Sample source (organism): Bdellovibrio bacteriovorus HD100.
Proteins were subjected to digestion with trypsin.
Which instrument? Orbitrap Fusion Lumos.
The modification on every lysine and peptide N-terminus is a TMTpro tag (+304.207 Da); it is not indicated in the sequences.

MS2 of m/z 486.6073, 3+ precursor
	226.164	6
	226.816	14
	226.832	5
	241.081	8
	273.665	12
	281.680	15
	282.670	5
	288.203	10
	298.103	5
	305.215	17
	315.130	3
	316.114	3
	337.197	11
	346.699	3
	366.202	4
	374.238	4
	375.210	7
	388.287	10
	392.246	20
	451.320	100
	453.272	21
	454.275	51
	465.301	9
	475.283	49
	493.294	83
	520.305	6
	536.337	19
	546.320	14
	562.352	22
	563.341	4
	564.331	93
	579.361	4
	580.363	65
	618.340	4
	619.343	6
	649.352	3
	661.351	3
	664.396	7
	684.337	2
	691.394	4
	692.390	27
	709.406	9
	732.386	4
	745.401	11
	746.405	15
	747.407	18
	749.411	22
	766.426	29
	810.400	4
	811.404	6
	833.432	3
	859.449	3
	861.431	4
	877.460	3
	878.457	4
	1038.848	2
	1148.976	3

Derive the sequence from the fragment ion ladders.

Precursor record: m/z 486.6073 | charge 3+ | neutral mass 1456.800 Da.

y ions in order from the C-terminus, measured from water plus a proton (19.018):
y1 451.320: +432.302 = K(+304.21)
y2 580.363: +129.043 = E
y3 709.406: +129.043 = E
y4 766.426: +57.020 = G
Mass difference, last y ion to MH+: 691.38 = a gap (residues unknown)

b series from the N-terminal end, starting value H+ (1.007):
b1 392.246: +391.239 = S with the terminal +304.21
b2 493.294: +101.048 = T
b3 564.331: +71.037 = A
b4 692.390: +128.059 = Q
b5 749.411: +57.021 = G
b6 878.457: +129.046 = E
What remains between the final b ion and the whole peptide (MH+, less water)? 561.34 = a gap that fits E + K(+304.21) (order open)

The peptide in the match is STAQGEEK, at 1456.802 Da by calculation.

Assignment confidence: 99%
Peak identities:
226.164 → y1^2
281.680 → y2-H2O^2
298.103 → internal GEE-H2O
305.215 → intact tag
315.130 → internal QGE
316.114 → internal GEE
392.246 → b1
451.320 → y1
465.301 → a2
475.283 → b2-H2O
493.294 → b2
536.337 → a3
546.320 → b3-H2O
562.352 → y2-H2O
563.341 → y2-NH3
564.331 → b3
580.363 → y2
664.396 → a4
691.394 → y3-H2O
692.390 → b4
709.406 → y3
732.386 → b5-NH3
749.411 → b5
766.426 → y4
861.431 → b6-NH3
877.460 → y5-NH3
878.457 → b6